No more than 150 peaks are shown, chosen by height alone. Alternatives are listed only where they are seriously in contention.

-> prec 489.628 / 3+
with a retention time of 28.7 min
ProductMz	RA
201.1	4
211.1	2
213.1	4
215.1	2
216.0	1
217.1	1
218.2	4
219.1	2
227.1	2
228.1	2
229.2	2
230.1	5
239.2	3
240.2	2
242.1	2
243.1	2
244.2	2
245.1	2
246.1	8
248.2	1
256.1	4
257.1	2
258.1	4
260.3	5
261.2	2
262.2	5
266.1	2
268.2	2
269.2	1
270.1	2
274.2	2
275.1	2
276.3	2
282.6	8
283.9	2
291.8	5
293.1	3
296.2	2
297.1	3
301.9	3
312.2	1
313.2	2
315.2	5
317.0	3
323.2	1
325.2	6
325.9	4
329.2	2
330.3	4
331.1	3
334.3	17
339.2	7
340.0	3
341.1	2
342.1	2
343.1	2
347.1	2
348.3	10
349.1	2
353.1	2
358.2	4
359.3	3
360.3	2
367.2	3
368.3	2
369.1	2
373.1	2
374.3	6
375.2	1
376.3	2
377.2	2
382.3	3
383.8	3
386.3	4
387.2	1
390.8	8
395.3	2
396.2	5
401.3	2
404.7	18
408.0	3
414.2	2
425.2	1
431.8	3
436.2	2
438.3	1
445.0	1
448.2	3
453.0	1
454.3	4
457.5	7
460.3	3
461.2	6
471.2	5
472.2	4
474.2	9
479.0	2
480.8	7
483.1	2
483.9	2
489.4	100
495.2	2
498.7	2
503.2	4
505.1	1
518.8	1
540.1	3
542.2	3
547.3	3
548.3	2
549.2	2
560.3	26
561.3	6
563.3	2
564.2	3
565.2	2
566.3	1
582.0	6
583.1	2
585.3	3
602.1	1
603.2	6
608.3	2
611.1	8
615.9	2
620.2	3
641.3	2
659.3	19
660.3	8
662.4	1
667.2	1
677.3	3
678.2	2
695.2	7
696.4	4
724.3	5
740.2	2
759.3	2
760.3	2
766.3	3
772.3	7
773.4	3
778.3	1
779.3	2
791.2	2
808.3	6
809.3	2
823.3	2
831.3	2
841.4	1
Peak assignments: 246.1 = y2 +VK, 347.1 = y3 +T, 503.2 = y5 +VG, 560.3 = y6 +G, 659.3 = y7 +V, 330.3 = y7++, 772.3 = y8 +L, 230.1 = b2 +KT, 495.2 = b4 +HQ, 695.2 = b6 +SI, 348.3 = b6++, 808.3 = b7 +L, 404.7 = b7++, 454.3 = b8++ +V, 611.1 = b12++, 564.2 = b5-H2O, 677.3 = b6-H2O, 474.2 = b9-NH3++ or b9-H2O++, 561.3 = y6 13C, 660.3 = y7 13C, 773.4 = y8 13C, 809.3 = b7 13C
Plausible peptides:
* KTHQSILVGVGTVK 99%
PTMs: none; Chemical formula: C65H115N19O19; Theoretical neutral mass: 1465.8617 Da; Matched intensity: 26%; Cleavages seen: 8 of 13; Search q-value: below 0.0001; From protein: Riboflavin biosynthesis protein RibD (ribD, P17618); Species: Bacillus subtilis; Precursor neutral mass: 1465.862 Da; Order not shown by the fragments: K1-T2, H3-Q4, S5-I6, V10-G11, V13-K14

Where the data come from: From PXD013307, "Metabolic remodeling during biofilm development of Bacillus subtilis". The sample originates from Bacillus subtilis subsp. subtilis NCIB 3610 = ATCC 6051 = DSM 10. Sample conditions: strain: NCIB 3610; material: pellicle biofilm cells; time: 32 h. Cleaved with trypsin. Peptide fragmentation: HCD. Fragments were measured at unit resolution, so match them within 0.5 m/z.